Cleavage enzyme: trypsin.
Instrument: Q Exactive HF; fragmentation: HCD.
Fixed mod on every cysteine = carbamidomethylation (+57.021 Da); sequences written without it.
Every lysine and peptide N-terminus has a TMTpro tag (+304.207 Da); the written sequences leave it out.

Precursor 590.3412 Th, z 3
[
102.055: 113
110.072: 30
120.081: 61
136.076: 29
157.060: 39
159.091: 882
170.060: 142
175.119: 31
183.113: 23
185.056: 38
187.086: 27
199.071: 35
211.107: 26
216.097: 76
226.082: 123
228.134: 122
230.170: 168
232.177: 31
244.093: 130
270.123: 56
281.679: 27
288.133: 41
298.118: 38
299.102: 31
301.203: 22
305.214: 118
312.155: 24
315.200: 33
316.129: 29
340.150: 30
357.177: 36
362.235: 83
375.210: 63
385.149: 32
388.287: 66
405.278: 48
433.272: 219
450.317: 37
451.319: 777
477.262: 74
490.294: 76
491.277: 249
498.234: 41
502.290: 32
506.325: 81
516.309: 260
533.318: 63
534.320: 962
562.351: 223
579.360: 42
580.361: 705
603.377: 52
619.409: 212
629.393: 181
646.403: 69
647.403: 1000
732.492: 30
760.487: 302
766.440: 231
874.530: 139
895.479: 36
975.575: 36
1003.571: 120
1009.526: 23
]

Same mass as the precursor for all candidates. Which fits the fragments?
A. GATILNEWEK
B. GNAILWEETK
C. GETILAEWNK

A, sequence GATILNEWEK. Ion types: b and y; matched: 12 for A, 2 for B and 3 for C.

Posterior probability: 0.99
Assignments:
- 647.403: b4
- 534.320: b3
- 159.091: imm. W
- 451.319: y1
- 580.361: y2
- 760.487: b5
- 516.309: b3-H2O
- 766.440: y3
- 562.351: y2-H2O
- 433.272: b2
- 619.409: a4
- 629.393: b4-H2O
- 874.530: b6
- 244.093: internal-NE
- 226.082: internal-NE-H2O
- 228.134: internal-LN
- 1003.571: b7
- 305.214: intact tag
- 102.055: imm. E
- 362.235: b1
- 506.325: a3
- 216.097: internal-NE-CO
- 375.210: y3-NH3^2+
- 405.278: a2
- 288.133: internal-EW-CO
- 298.118: internal-EW-H2O
- 895.479: y4
- 975.575: a7
- 357.177: internal-LNE
- 732.492: a5
- 316.129: internal-EW
- 281.679: y2-H2O^2+
- 1009.526: y5